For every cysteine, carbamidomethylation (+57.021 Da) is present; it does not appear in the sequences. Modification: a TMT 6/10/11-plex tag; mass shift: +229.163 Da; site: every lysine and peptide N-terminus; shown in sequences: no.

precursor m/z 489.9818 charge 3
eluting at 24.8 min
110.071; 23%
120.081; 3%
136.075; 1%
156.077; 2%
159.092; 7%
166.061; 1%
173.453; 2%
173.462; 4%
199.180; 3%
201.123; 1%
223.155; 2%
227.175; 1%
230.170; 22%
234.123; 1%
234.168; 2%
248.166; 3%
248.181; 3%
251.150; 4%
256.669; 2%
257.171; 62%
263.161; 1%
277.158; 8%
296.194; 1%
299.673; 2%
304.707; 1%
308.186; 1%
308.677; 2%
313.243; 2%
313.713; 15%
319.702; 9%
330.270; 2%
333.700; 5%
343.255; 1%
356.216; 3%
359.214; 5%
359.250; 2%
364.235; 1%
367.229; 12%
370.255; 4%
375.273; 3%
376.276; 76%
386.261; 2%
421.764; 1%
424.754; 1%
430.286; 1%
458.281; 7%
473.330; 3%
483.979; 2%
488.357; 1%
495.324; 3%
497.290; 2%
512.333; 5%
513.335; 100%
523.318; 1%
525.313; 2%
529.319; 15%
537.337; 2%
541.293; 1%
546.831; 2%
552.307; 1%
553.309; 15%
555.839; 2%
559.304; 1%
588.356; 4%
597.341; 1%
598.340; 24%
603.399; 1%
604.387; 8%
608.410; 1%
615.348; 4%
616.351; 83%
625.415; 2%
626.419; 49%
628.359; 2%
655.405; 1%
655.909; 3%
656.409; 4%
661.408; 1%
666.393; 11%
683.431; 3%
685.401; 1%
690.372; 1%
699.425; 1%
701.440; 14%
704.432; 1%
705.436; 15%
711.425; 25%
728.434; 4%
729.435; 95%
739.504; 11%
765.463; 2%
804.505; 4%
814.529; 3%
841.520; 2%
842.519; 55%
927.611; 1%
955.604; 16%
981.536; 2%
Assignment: EVASIILHK
ID confidence: very strong, 99%
Modifications: only the fixed ones
Elemental formula: C62[13C]8H120N14[15N]2O17
Precursor error: +0.6 ppm
Intensity explained: 78%
Bonds covered: 8 of 8
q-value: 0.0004
From protein: Serine protease 55 (PRSS55, Q6UWB4)
Organism: Homo sapiens
Order not shown by the fragments: none
Peak annotations: immonium H (110.07), int II-CO (199.18), int SI (201.12), int LH-CO (223.16), int II (227.18), intact tag (230.17), int LH (251.15), y2++ (257.17), y3++ (313.71), b1 (359.21), y1-NH3 (359.25), int ILH (364.24), y4++ (370.26), y1 (376.28), a2 (430.29), b2 (458.28), parent-H2O+++ (483.98), y2-H2O (495.32), y2 (513.34), b3 (529.32), b8++ (546.83), a4 (588.36), b4-H2O (598.34), y3-H2O (608.41), b4 (616.35), y3 (626.42), a5 (701.44), b5-H2O (711.43), b5 (729.44), y4 (739.50), a6 (814.53), b6 (842.52), a7 (927.61), b7 (955.60)
Likely interfering peptide: HWLVTDIK, charge 3, m/z 490.63; its peaks: b2 (553.31), y3 (604.39), b3 (666.39), y4 (705.44), b4 (765.46), y5 (804.51), b6 (981.54)

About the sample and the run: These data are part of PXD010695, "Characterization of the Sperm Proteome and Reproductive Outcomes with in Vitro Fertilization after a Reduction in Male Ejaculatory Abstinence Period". The analysed material came from Homo sapiens. Digested with trypsin. These are HCD spectra acquired on Orbitrap Fusion.